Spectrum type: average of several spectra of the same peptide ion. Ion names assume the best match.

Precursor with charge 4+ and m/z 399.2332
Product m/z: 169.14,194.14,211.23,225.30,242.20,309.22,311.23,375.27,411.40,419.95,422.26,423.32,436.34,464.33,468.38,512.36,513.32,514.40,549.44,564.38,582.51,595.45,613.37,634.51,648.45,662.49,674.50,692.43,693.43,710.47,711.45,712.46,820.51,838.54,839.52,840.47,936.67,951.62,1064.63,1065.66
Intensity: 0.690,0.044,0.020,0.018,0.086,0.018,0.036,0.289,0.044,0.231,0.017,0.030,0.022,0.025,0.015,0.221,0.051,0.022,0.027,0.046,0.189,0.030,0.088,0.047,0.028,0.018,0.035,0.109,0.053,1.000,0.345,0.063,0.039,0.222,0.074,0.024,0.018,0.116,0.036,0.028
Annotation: 375.27 is y5 | 512.36 is y6 +H | 613.37 is y7 +T | 710.47 is y8 +P | 838.54 is y9 +K | 419.95 is y9(2+) | 951.62 is y10 +I | 582.51 is y12(2+) +VL | 595.45 is y7-18 | 692.43 is y8-18 | 820.51 is y9-18 | 513.32 is y6 iso1 | 711.45 is y8 iso1 | 839.52 is y9 iso1
Hits:
1. IGYPVLIKPTHGGGGK (confidence 0.99)
Molecular formula: C74H120N20O19
Theoretical neutral mass: 1592.9039 Da
Backbone bonds with an ion: 7 of 15
Order not shown by the fragments: I1-P4, V5-L6, G12-K16

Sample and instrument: The sample is from Zea mays. Frag. method: HCD. Fragment masses are of low resolution, good to about 0.5 m/z.